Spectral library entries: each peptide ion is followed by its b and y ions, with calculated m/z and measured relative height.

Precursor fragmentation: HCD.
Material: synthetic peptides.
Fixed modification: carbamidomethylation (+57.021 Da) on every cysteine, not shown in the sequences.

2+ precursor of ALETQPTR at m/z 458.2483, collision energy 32
175.119 999 y1
185.128 230 b2
314.171 20 b3
373.219 340 y3
415.219 20 b4
501.278 90 y4
602.326 400 y5
731.368 579 y6
844.452 20 y7

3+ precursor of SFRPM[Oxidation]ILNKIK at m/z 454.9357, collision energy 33
147.113 629 y1
196.108 130 b3++
235.108 150 b2
244.634 110 b4++
251.671 30 y4++
260.197 390 y2
308.213 130 y5++
318.152 739 b5++
374.694 80 b6++
388.292 200 y3
391.209 589 b3
486.799 170 y8++
502.335 999 y4
564.850 749 y9++
608.847 60 b10++
615.419 719 y5
635.297 929 b5
638.384 589 y10++
728.503 180 y6
748.381 500 b6
861.465 80 b7
975.508 100 b8
1103.603 50 b9

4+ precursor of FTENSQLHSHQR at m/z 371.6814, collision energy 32
175.119 240 y1
220.622 40 y3++
249.123 100 b2
264.138 80 y4++
303.178 270 y2
332.667 430 y5++
389.209 160 y6++
440.236 330 y3
453.239 20 y7++
492.209 50 b4
496.755 190 y8++
527.268 999 y4
553.776 120 y9++
579.241 20 b5
618.297 20 y10++
664.327 519 y5
777.411 190 y6
905.470 30 y7
992.502 10 y8

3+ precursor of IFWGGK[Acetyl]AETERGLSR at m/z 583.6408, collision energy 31
175.119 10 y1
261.160 50 b2
409.728 20 y7++
509.767 40 y9++
594.820 20 y10++
623.331 100 y11++
651.842 569 y12++
744.881 999 y13++
818.416 200 y14++

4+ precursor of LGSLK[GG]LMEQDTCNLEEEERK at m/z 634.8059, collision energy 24
147.113 40 y1
171.113 220 b2
258.145 110 b3
303.214 40 y2
363.729 30 b6++
371.229 40 b4
429.249 40 b7++
432.257 30 y3
466.738 40 y7++
493.771 60 b8++
517.563 80 y12+++
523.759 60 y8++
557.800 30 b9++
560.577 50 y13+++
561.299 30 y4
603.775 150 y9++
604.258 210 y14+++
613.367 240 b5
615.313 30 b10++
641.952 50 y15+++
654.298 390 y10++
690.342 100 y5
711.812 759 y11++
722.665 310 y16+++
726.451 330 b6
760.360 180 y17+++
775.841 779 y12++
789.370 440 y18+++
797.370 70 b19+++
808.377 819 y19+++
819.384 100 y6
840.362 999 y13++
857.491 170 b7
905.883 410 y14++
962.425 310 y15++
986.534 80 b8
1083.494 100 y16++

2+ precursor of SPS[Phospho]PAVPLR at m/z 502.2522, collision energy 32
175.119 160 y1
185.092 410 b2
288.203 20 y2
326.711 390 y6++
352.090 80 b3
385.256 779 y3
410.210 20 y7++
458.736 160 y8++
484.324 739 y4
520.180 50 b5
555.361 330 y5
619.249 20 b6
652.414 999 y6
819.412 60 y7

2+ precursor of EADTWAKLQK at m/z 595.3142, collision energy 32
147.113 999 y1
201.087 400 b2
275.171 333 y2
316.114 166 b3
387.237 133 y6++
388.255 466 y3
417.162 166 b4
437.761 133 y7++
495.274 100 y8++
516.350 466 y4
587.388 599 y5
674.278 33 b6
773.467 300 y6
874.515 100 y7
915.457 100 b8
989.541 100 y8

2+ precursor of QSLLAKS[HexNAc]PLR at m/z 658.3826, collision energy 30
175.119 180 y1
216.098 350 b2
329.182 569 b3
385.256 140 y3
442.266 110 b4
675.367 290 y4
803.462 490 y5
874.499 999 y6
987.583 769 y7

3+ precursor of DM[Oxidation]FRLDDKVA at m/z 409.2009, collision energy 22
189.123 50 y2
263.070 130 b2
283.623 60 b4++
317.218 20 y3
397.679 20 b6++
408.732 190 y7++
432.245 60 y4
482.267 999 y8++
519.240 30 b8++
547.272 60 y5
555.784 70 y9++
566.239 30 b4
568.774 30 b9++
660.356 30 y6
909.377 20 b7